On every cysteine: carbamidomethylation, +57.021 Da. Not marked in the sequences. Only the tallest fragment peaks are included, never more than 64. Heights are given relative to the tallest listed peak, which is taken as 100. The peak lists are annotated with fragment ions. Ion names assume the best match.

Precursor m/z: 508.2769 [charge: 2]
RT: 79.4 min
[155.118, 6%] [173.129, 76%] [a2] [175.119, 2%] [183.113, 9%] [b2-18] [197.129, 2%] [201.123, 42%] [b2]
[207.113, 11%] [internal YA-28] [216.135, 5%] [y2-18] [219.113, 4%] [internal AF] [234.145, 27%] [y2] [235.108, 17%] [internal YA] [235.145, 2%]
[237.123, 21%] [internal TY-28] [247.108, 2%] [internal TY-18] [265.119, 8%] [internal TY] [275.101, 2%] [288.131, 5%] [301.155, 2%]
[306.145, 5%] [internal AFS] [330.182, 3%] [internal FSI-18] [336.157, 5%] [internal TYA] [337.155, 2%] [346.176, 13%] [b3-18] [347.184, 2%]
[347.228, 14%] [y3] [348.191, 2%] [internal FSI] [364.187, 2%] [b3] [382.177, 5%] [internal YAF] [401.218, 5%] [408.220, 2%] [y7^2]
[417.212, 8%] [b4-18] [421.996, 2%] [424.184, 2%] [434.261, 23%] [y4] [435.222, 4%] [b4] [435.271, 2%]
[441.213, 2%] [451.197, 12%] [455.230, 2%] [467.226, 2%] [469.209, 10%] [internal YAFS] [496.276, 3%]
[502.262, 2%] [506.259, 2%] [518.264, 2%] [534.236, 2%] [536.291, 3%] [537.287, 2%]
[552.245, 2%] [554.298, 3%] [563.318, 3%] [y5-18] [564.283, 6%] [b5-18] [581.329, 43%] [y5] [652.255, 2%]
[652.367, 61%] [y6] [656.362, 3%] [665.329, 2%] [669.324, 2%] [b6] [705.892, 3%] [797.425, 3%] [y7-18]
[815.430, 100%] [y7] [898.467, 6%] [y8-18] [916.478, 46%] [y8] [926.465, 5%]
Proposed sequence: VTYAFSISK [0.99]
PTMs: none
Precursor mass error: +0.6 ppm
Intensity explained: 86%
Backbone bonds with an ion: 7 of 8
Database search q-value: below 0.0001
Source protein: Uncharacterized protein (aq_374, O66697)
Protein positions: 162-170
Taxon: Aquifex aeolicus
Precursor neutral mass: 1014.539 Da
Residues whose order the peaks leave open: S8-K9

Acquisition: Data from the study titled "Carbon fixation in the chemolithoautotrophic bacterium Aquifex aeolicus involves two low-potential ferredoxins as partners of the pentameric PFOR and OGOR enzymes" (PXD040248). Taxon: Aquifex aeolicus. Conditions of this sample: strain: VF5; material: cells; medium: SME mineral medium with H2/CO2 and thiosulfate; time: late exponential phase; extract: soluble fraction. Enzyme used for proteolysis: trypsin. MS/MS on Q Exactive, fragmentation by HCD.